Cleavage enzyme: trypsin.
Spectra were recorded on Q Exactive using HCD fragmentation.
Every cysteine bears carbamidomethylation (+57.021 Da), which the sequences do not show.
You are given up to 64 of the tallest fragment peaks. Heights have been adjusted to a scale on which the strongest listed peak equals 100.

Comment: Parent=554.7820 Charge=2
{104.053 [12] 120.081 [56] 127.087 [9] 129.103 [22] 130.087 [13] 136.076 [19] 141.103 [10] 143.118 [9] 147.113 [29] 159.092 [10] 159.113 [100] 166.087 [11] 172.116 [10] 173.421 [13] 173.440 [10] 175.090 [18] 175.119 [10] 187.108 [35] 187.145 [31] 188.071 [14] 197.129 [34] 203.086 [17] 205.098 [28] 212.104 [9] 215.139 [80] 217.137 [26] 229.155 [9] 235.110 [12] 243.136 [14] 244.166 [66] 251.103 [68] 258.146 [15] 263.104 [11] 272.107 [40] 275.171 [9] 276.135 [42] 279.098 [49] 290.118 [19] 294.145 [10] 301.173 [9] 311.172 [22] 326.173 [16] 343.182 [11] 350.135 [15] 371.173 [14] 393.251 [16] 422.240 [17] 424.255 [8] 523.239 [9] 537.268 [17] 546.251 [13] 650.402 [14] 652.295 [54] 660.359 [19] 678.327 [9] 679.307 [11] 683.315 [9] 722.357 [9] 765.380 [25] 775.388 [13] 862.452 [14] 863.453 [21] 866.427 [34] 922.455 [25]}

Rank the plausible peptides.
ELTLDDFQK (confidence 99%)

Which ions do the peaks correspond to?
{"y(1)": 147.113, "y(2)": 275.171, "y(3)": 422.240, "y(4)": 537.268, "y(5)": 652.295, "y(6)": 765.380, "y(7)": 866.427, "b(2)": 243.136, "y(1)-H2O": 129.103, "y(1)-NH3": 130.087, "y(2)-NH3": 258.146, "b(3)-H2O": 326.173, "a(2)": 215.139, "F immonium": 120.081}

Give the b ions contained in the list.
b2.

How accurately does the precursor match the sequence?
Error in ppm: +4.2 (calculated m/z 554.7797).

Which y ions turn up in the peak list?
y1, y2, y3, y4, y5, y6 and y7.

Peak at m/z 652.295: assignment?
The ion y(5) gives the peak at m/z 652.295; it corresponds to the last 5 residues (DDFQK), charge 1+.